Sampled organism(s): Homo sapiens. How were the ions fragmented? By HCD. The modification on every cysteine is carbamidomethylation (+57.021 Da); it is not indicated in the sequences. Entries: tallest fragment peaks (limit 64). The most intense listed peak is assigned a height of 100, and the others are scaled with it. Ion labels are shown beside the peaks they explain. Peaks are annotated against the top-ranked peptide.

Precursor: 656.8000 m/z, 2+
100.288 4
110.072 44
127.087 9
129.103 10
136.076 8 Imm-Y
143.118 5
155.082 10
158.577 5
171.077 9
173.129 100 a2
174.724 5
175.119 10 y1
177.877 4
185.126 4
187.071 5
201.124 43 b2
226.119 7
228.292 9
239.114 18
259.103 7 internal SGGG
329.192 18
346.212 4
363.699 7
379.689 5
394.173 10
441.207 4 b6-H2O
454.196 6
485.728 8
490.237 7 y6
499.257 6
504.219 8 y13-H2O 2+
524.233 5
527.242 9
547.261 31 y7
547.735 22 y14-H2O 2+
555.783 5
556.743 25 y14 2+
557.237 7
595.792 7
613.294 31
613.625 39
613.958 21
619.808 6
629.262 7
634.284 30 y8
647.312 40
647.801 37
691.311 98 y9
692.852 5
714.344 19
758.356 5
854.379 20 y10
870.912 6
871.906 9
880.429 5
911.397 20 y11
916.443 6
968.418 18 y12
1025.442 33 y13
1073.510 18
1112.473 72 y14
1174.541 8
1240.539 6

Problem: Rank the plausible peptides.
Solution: SISGGGYGSGGGSGGR (99%)

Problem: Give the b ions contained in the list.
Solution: b2.

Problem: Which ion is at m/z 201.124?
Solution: Peak m/z 201.124 -> b2: the first 2 residues (SI), charge 1+.

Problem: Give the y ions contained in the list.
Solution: y1, y6, y7, y8, y9, y10, y11, y12, y13 and y14.